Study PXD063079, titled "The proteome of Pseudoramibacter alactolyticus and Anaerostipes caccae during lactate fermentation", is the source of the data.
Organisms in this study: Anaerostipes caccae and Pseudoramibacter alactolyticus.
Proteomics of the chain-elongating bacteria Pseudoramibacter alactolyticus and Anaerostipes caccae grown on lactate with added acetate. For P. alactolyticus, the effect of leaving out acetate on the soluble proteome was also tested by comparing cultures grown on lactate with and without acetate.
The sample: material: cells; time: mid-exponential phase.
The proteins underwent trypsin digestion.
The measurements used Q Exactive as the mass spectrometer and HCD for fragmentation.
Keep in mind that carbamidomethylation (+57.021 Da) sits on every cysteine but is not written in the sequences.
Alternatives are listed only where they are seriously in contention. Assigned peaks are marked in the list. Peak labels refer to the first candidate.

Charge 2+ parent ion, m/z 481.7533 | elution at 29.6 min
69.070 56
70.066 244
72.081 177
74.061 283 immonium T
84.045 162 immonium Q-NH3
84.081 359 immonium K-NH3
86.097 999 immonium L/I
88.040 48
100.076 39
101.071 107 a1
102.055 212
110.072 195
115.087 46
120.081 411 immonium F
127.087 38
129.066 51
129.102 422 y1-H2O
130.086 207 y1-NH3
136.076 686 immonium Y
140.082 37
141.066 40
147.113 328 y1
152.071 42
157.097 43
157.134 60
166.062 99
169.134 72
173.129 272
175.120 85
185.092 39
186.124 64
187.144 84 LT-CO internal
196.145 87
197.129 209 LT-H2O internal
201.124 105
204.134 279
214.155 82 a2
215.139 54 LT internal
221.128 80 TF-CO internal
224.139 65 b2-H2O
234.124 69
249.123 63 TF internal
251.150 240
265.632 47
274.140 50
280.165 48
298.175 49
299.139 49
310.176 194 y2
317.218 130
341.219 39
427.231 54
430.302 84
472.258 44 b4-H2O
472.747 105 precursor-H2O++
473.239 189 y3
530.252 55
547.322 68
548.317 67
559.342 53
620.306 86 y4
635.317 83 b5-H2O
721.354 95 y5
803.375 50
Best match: QLTFYYK - 0.99
Elemental formula: C48H67N9O12
Bonds covered: 5 of 6
Protein match: Uncharacterized protein (ANACAC_00135, B0M9G8)
Organism: Anaerostipes caccae